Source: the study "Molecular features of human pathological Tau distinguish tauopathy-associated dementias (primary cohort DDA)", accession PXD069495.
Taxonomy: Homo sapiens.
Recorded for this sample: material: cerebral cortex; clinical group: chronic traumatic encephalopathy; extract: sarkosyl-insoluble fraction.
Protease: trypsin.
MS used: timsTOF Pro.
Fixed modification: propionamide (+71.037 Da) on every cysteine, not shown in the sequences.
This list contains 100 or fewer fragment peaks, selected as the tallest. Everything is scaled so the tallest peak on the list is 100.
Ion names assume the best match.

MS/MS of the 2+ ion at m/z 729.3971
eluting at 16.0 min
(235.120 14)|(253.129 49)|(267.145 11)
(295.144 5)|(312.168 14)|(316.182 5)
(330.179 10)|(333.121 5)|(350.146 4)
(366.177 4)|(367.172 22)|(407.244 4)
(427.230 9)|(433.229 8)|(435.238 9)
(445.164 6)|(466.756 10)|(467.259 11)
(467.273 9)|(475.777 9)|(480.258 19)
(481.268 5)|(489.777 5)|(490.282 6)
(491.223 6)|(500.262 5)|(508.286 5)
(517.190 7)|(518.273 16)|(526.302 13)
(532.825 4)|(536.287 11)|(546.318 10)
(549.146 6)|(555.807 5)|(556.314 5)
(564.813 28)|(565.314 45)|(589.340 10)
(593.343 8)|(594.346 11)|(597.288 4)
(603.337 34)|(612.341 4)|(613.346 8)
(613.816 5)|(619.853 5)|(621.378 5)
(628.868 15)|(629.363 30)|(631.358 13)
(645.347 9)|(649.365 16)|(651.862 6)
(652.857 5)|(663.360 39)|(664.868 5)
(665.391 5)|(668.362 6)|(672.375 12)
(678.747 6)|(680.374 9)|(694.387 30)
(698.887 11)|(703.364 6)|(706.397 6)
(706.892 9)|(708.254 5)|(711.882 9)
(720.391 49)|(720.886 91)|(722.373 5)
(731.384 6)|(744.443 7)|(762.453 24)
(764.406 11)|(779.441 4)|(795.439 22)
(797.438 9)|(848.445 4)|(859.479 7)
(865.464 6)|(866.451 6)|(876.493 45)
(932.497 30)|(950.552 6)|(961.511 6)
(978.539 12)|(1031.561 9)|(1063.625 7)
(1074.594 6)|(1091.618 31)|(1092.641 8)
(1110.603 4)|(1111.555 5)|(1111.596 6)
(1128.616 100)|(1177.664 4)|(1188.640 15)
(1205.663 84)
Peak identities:
* 235.120 = y2-H2O
* 253.129 = y2
* 312.168 = b3-H2O
* 330.179 = b3
* 350.146 = y3-NH3
* 367.172 = y3
* 427.230 = b4
* 433.229 = b8²⁺
* 435.238 = int PVHT
* 466.756 = y8²⁺
* 467.259 = y8²⁺ M+1
* 480.258 = y4
* 489.777 = b9²⁺
* 508.286 = b5-H2O
* 526.302 = b5
* 536.287 = int PVHTT
* 546.318 = b10²⁺
* 555.807 = y10-H2O²⁺
* 556.314 = y10-H2O²⁺ M+1
* 564.813 = y10²⁺
* 593.343 = y5
* 603.337 = b11²⁺
* 619.853 = y11-H2O²⁺
* 628.868 = y11²⁺
* 645.347 = b6-H2O
* 649.365 = int PVHTTI
* 651.862 = b12²⁺
* 663.360 = b6
* 672.375 = y12²⁺
* 694.387 = y6
* 720.391 = parent-H2O²⁺
* 720.886 = parent-NH3²⁺
* 764.406 = b7
* 795.439 = y7
* 865.464 = b8
* 932.497 = y8
* 961.511 = b9-NH3
* 978.539 = b9
* 1031.561 = y9
* 1063.625 = a10
* 1074.594 = b10-NH3
* 1091.618 = b10
* 1110.603 = y10-H2O
* 1111.596 = y10-NH3
* 1128.616 = y10
* 1177.664 = a11
* 1188.640 = b11-NH3
* 1205.663 = b11
Shortlist:
#1 NSKPVHTTILNPH - confident, 99%
Mods: none; Monoisotopic mass: 1456.7787 Da; Mass error: +0.7 ppm; Bond coverage: 12 of 12; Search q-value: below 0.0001; Protein match: Calcium/calmodulin-dependent protein kinase type II subunit alpha (CAMK2A, Q9UQM7); Protein's organism: Homo sapiens; Measured neutral mass: 1456.780 Da; Cleavage: one end was not made by the enzyme